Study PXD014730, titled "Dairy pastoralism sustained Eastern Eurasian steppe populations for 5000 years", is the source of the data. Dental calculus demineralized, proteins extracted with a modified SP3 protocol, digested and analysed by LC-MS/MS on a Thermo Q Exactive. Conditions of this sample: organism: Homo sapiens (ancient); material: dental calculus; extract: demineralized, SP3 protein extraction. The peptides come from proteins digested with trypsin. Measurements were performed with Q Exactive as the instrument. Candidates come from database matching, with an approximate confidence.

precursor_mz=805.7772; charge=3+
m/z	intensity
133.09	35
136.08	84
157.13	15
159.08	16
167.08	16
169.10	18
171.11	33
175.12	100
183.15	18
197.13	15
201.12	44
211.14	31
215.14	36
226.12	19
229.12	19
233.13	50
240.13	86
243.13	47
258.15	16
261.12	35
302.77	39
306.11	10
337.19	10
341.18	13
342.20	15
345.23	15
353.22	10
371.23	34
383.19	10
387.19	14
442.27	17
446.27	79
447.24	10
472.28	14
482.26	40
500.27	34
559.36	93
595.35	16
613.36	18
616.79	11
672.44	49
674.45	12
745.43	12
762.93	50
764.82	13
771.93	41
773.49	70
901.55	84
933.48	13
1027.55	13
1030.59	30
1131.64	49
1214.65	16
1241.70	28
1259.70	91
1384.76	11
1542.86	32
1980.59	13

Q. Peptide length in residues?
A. Residues: 23.

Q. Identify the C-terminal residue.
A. R, that is, arginine.

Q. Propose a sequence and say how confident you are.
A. GTVIELPYPSVGATEQTLLTAVR
Chance of being right: 99%

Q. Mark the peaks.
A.
* 175.12 = y1
* 559.36 = y5
* 1259.70 = y12
* 240.13 = b3-H2O
* 136.08 = imm. Y
* 901.55 = y8
* 446.27 = y4
* 773.49 = y7
* 233.13 = internal PY-CO
* 762.93 = y15-H2O^2
* 1131.64 = y10
* 672.44 = y6
* 243.13 = internal IE
* 201.12 = internal TV
* 771.93 = y15^2
* 482.26 = b5-H2O
* 215.14 = internal TL
* 261.12 = internal PY
* 371.23 = b4
* 500.27 = b5
* 171.11 = internal AV
* 1542.86 = y15
* 211.14 = internal LP
* 1030.59 = y9
* 1241.70 = y12-H2O
* 613.36 = b6
* 183.15 = internal LP-CO
* 442.27 = y8-H2O^2
* 595.35 = b6-H2O
* 258.15 = b3
* 159.08 = b2
* 197.13 = internal TL-H2O
* 345.23 = y3
* 342.20 = internal VIE
* 472.28 = a5
* 341.18 = internal PSVG
* 353.22 = b4-H2O

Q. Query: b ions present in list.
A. b2, b3, b4, b5 and b6.

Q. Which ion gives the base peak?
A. The peak at m/z 175.12 belongs to y1, i.e. the last residue (R), charge 1+.

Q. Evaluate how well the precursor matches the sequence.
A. From the calculated m/z, 805.7758, an error of +1.7 ppm follows.

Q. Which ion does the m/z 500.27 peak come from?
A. The identity of the m/z 500.27 peak is b5: the first 5 residues (GTVIE), charge 1+.